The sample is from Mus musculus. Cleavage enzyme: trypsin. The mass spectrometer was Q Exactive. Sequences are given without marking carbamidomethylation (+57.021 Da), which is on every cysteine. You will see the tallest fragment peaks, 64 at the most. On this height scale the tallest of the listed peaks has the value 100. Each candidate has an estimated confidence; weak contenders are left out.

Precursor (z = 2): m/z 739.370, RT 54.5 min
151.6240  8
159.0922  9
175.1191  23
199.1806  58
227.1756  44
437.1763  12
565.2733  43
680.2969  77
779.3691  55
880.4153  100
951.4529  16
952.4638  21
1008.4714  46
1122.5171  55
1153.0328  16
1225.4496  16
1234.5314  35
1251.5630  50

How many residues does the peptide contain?
A total of 13 residues.

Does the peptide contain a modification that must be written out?
No reportable modification.

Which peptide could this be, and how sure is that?
LLENGATVDFQDR (99%)

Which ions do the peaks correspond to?
175.1191: y1, 199.1806: a2, 227.1756: b2, 565.2733: y4, 680.2969: y5, 779.3691: y6, 880.4153: y7, 951.4529: y8, 1008.4714: y9, 1122.5171: y10, 1234.5314: y11-NH3, 1251.5630: y11

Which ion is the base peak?
Ion y7 is the peak at m/z 880.4153: the last 7 residues (TVDFQDR), charge 1+.

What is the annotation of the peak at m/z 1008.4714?
m/z 1008.4714 corresponds to y9, i.e. the last 9 residues (GATVDFQDR), charge 1+.

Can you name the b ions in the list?
b2.

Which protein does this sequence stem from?
Ankyrin repeat domain-containing protein 2 (Ankrd2, Q9WV06), residues 169 to 181.